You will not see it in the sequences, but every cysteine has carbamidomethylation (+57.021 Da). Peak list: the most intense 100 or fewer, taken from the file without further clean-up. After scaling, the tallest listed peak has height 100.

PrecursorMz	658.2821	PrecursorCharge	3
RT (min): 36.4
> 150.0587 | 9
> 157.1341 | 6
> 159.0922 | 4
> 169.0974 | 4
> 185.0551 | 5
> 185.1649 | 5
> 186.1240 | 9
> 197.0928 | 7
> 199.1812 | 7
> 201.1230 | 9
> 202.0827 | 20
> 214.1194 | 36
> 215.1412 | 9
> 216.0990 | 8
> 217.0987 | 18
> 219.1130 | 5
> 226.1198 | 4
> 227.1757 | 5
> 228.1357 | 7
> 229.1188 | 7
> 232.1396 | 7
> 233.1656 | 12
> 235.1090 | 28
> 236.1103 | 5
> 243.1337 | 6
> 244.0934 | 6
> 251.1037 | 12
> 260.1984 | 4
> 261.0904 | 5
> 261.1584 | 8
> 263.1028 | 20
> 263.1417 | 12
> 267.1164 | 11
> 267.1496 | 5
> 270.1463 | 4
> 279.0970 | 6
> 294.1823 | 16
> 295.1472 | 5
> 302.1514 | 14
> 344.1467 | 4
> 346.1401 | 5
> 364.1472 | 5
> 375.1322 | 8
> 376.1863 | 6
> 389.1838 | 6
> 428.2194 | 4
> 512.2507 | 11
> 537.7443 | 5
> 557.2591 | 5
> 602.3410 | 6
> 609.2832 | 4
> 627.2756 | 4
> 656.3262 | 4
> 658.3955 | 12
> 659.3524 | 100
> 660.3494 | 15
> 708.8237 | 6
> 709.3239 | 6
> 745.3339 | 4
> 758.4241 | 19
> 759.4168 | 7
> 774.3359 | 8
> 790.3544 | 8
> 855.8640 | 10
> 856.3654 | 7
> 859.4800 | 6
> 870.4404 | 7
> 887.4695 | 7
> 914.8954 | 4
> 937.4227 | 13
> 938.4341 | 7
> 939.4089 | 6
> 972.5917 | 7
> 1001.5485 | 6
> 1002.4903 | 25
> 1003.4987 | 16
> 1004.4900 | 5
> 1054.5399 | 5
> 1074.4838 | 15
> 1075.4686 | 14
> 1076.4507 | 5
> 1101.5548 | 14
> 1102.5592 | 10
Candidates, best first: {"FDYMENVHFYDSMFK": 0.99}
Modifications: none
Share of listed intensity explained: 22%
Backbone bonds with an ion: 9 of 14
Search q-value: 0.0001
Order not fixed by the main ion series: F1-D2, E5-V7, S12-M13, F14-K15
Ion assignments:
- 294.18: y2
- 512.25: y4
- 627.28: y5
- 790.35: y6
- 937.42: y7
- 1074.48: y8
- 537.74: y8^2
- 708.82: y11^2
- 774.34: y12^2
- 855.86: y13^2
- 263.10: b2
- 609.28: y5-H2O
- 235.11: a2
- 375.13: int MEN
- 236.11: a2 isotope
- 709.32: y11^2 isotope
- 856.37: y13^2 isotope
- 938.43: y7 isotope

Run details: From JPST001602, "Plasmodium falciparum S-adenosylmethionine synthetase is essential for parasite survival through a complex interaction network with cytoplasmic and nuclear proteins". Conditions of this sample: organism: Plasmodium falciparum; strain: NF54; extract: streptavidin pull-down of biotinylated proteins; method: nanoLC-MS/MS Orbitrap Exploris 480 DDA positive mode. Protein digestion was performed with trypsin. Precursor fragmentation: HCD.